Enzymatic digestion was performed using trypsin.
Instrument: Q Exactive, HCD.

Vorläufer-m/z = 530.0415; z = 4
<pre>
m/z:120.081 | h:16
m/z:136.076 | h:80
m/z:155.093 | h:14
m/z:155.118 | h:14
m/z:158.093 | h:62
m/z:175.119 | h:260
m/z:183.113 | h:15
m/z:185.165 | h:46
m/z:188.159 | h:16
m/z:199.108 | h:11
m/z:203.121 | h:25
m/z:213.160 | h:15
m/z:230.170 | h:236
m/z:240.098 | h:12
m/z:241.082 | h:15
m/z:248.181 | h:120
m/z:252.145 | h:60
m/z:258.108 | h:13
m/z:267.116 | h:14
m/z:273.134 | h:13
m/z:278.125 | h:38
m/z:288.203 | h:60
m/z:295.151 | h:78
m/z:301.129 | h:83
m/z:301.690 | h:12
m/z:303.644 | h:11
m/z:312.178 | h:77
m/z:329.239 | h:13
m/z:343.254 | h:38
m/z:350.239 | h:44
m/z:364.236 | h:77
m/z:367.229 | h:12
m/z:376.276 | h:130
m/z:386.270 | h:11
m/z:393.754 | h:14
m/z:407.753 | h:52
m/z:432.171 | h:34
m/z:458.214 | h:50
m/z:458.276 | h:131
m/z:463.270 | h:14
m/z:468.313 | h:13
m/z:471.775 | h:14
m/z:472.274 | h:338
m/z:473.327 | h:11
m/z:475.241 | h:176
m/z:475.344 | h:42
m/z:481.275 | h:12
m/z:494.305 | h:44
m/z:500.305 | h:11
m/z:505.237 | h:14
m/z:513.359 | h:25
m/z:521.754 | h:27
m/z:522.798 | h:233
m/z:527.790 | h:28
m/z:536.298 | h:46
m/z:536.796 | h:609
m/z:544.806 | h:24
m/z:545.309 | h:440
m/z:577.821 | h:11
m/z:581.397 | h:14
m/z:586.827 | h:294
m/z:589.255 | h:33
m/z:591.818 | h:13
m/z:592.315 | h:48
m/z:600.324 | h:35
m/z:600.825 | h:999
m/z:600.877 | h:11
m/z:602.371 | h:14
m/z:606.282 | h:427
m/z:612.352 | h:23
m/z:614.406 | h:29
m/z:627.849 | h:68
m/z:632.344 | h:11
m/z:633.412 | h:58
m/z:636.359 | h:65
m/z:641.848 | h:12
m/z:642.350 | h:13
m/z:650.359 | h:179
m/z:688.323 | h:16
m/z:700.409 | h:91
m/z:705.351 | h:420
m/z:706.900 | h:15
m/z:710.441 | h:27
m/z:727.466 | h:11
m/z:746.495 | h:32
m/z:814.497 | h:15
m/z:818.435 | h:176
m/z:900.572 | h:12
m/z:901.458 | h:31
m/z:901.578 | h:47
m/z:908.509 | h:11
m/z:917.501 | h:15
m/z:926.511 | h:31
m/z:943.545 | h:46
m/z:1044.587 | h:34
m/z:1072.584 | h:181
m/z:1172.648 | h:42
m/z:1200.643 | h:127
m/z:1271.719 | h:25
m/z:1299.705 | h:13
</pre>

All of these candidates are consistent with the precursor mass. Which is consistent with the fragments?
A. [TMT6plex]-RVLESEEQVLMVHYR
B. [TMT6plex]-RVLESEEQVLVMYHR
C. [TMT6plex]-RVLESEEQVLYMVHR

Answer: B
Looking at matched b and y ions, we get 19 for A, 22 for B and 19 for C.

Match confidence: confident, 99%
Explained peaks: 136.076 -> imm(Y) | 158.093 -> y1-NH3 | 175.119 -> y1 | 185.165 -> internal VL-CO | 213.160 -> internal VL | 230.170 -> cleaved tag | 240.098 -> internal EQ-H2O | 258.108 -> internal EQ | 273.134 -> internal YH-CO | 295.151 -> y2-NH3 | 301.129 -> internal YH | 303.644 -> y4++ | 312.178 -> y2 | 364.236 -> b4++ | 386.270 -> b1 | 407.753 -> b5++ | 432.171 -> internal MYH | 458.214 -> y3-NH3 | 463.270 -> b6-H2O++ | 468.313 -> b2-NH3 | 472.274 -> b6++ | 475.241 -> y3 | 527.790 -> b7-H2O++ | 536.796 -> b7++ | 581.397 -> b3-NH3 | 589.255 -> y4-NH3 | 591.818 -> b8-H2O++ | 592.315 -> b8-NH3++ | 600.825 -> b8++ | 606.282 -> y4 | 641.848 -> b9-NH3++ | 642.350 -> b9-NH3++ isotope | 650.359 -> b9++ | 688.323 -> y5-NH3 | 705.351 -> y5 | 706.900 -> b10++ | 710.441 -> b4-NH3 | 727.466 -> b4 | 814.497 -> b5 | 818.435 -> y6 | 917.501 -> y7 | 926.511 -> b6-NH3 | 943.545 -> b6 | 1044.587 -> a7 | 1072.584 -> b7 | 1172.648 -> a8 | 1200.643 -> b8 | 1271.719 -> a9 | 1299.705 -> b9